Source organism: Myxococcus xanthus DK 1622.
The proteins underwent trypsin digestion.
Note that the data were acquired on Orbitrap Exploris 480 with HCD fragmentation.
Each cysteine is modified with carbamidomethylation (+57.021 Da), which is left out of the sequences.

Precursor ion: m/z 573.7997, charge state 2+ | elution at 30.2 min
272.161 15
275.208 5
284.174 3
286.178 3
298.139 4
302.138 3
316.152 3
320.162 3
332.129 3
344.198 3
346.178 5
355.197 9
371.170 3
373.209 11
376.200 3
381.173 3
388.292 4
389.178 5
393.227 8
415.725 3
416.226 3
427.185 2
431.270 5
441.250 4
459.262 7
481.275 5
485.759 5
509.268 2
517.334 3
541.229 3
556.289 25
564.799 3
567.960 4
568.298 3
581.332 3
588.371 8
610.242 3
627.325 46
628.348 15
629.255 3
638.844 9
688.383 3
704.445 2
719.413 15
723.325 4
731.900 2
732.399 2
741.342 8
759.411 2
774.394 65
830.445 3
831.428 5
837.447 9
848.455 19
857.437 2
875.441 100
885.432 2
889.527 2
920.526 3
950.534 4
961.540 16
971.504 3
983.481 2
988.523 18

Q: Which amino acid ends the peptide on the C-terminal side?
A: R, arginine.

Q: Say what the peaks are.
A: y3 at 393.227; y4 at 556.289; y5 at 627.325; y6 at 774.394; y7 at 875.441; y8 at 988.523; b3 at 272.161; b4 at 373.209; y3-NH3 at 376.200; y7-H2O at 857.437; y8-NH3 at 971.504; y8-H2O++ at 485.759; b4-H2O at 355.197; parent-H2O++ at 564.799; int(AIT) at 286.178; int(TFA) at 320.162

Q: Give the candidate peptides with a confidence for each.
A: SAITFAYFAR
Assignment confidence: near certain, 99%